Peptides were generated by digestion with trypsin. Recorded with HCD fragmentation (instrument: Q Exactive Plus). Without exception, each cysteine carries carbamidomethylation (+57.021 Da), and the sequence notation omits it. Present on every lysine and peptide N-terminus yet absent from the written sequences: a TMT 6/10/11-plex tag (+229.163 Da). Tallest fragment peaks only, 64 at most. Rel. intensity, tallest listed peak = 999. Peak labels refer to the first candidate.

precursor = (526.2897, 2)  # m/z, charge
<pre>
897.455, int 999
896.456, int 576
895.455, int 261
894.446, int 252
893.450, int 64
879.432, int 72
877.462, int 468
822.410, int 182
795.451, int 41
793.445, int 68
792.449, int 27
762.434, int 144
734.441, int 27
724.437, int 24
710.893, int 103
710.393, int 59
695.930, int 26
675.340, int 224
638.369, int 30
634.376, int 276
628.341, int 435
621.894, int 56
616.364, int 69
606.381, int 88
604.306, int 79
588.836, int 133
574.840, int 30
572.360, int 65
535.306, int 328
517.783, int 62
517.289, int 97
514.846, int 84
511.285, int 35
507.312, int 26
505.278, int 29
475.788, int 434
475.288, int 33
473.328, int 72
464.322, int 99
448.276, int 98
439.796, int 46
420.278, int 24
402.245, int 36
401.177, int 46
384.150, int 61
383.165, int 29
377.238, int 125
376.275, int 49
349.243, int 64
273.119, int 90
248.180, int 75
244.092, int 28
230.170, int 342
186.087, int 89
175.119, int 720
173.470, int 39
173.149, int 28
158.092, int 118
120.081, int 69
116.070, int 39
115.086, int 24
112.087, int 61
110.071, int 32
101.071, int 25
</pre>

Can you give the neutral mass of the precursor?
By the relation M = (m/z − 1.00728) × 2, M is 1050.565 Da.

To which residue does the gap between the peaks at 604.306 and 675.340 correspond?
It works out to 71.034, which fits alanine (A) (residue mass 71.037).

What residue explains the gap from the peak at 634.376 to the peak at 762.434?
Gap: 128.058 | Match: glutamine (Q) | Residue mass: 128.059

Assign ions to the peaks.
  175.119 y1
  604.306 y5
  675.340 y6
  377.238 b1
  448.276 b2
  535.306 b3
  634.376 b4
  762.434 b5
  877.462 b6
  158.092 y1-NH3
  273.119 y2-NH3
  401.177 y3-NH3
  616.364 b4-H2O
  349.243 a1
  420.278 a2
  507.312 a3
  606.381 a4
  734.441 a5
  517.289 p-H2O++
  101.071 Imm-Q
  112.087 Imm-R-NH3
  120.081 Imm-F
  230.170 whole tag

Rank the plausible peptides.
FASVQDR (secure, 99%)

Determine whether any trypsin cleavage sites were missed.
It has none.

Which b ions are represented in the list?
b1, b2, b3, b4, b5 and b6.

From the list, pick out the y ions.
y1, y5 and y6.

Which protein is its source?
alpha-1,3-glucan synthase (CTHT_0020670, G0S3E0, Chaetomium thermophilum), residues 277 to 283.